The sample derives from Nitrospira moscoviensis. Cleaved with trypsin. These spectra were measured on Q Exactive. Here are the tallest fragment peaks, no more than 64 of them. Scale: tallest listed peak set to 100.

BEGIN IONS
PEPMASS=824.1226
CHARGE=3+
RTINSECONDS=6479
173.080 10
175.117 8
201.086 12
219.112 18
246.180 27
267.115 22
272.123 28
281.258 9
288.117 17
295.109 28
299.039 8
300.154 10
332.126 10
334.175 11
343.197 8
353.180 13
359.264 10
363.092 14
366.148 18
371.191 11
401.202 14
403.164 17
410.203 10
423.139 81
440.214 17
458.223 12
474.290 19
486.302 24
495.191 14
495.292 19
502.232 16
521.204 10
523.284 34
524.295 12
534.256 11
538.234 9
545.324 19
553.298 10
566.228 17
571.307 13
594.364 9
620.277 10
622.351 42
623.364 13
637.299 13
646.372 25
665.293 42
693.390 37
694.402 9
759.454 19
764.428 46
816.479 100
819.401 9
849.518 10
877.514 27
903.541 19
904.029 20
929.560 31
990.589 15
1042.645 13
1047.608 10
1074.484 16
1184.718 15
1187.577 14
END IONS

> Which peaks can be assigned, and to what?
816.479 [y(8)]; 665.293 [b(6)]; 523.284 [PPGTGL internal]; 929.560 [y(9)]; 272.123 [AEA internal]; 295.109 [b(2)]; 246.180 [y(2)]; 646.372 [y(6)]; 267.115 [a(2)]; 759.454 [y(7)]; 474.290 [y(4)]; 545.324 [y(5)]; 903.541 [y(19)++]; 366.148 [b(3)]; 566.228 [b(5)]; 288.117 [TAD internal]; 403.164 [MAEA internal]; 1074.484 [b(11)]; 1184.718 [y(12)]; 401.202 [LTAD internal]; 1187.577 [b(12)]; 495.191 [b(4)]; 1042.645 [y(10)]; 353.180 [PPGT internal]; 637.299 [a(6)]; 371.191 [AEAV internal]; 332.126 [MAE internal]; 300.154 [EAV internal]; 410.203 [PPGTG internal]; 359.264 [y(3)]; 538.234 [a(5)]; 343.197 [GLTA internal]

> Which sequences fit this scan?
1. YMAEAVPPGTGLVAALLGLTADIVK - 0.99

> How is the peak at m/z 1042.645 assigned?
What appears at m/z 1042.645 is y(10), namely the last 10 residues (LLGLTADIVK), charge 1+.